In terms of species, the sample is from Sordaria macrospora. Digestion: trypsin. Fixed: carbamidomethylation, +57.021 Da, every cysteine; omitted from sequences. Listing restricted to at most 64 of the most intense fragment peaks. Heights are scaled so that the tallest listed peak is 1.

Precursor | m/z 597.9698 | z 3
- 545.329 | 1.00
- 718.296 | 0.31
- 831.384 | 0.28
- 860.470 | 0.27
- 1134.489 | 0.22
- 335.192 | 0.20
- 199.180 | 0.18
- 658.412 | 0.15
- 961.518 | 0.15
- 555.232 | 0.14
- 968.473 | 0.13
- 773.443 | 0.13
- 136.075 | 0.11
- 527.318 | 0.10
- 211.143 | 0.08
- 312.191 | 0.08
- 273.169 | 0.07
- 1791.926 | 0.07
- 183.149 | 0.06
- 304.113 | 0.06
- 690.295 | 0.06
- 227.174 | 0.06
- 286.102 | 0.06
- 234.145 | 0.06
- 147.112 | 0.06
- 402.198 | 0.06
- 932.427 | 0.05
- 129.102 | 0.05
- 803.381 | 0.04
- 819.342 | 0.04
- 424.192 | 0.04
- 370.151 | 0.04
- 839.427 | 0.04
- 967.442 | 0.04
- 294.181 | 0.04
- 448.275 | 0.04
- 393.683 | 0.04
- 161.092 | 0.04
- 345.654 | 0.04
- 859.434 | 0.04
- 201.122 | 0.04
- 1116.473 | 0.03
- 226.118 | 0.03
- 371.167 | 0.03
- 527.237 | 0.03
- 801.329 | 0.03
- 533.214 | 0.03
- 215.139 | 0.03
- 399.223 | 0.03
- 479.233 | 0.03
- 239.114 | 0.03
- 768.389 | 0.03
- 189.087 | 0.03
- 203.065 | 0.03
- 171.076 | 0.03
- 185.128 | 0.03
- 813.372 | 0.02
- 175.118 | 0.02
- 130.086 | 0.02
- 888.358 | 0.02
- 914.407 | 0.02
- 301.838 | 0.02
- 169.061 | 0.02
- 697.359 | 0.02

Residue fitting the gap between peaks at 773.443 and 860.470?
Here the gap is 87.027, a match for serine (S) with its residue mass of 87.032.

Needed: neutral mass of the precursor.
(m/z − 1.00728) × 3 = 1790.888 Da.

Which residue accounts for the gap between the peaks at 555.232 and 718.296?
They sit 163.064 apart, and that matches tyrosine (Y) (residue mass 163.063).

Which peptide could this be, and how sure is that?
GQTHMYITSDIPLTSK
Confidence in the match: very high
Close rivals: -

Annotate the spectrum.
545.329 y5, 718.296 b6, 831.384 b7, 860.470 y8, 1134.489 b10, 335.192 y3, 658.412 y6, 961.518 y9, 555.232 b5, 773.443 y7, 136.075 imm(Y), 527.318 y5-H2O, 211.143 int IP, 312.191 int PLT, 273.169 y5^2, 183.149 int IP-CO, 304.113 int TSD, 286.102 int TSD-H2O, 234.145 y2, 147.112 y1, 932.427 b8, 129.102 y1-H2O, 803.381 a7, 424.192 b4, 370.151 int THM, 294.181 int PLT-H2O, 448.275 y4, 161.092 int TS-CO, 1116.473 b10-H2O, 527.237 a5, 533.214 int THMY, 215.139 int IT, 399.223 int PLTS, 239.114 int TH, 189.087 int TS, 203.065 int SD, 171.076 int TS-H2O, 813.372 b7-H2O, 130.086 y1-NH3, 169.061 b2-NH3

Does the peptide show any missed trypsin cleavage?
Missed cleavages: none.

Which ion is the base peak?
m/z 545.329 is identified as y5, representing the last 5 residues (PLTSK), charge 1+.

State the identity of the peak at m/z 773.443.
Ion y7 is the peak at m/z 773.443: the last 7 residues (DIPLTSK), charge 1+.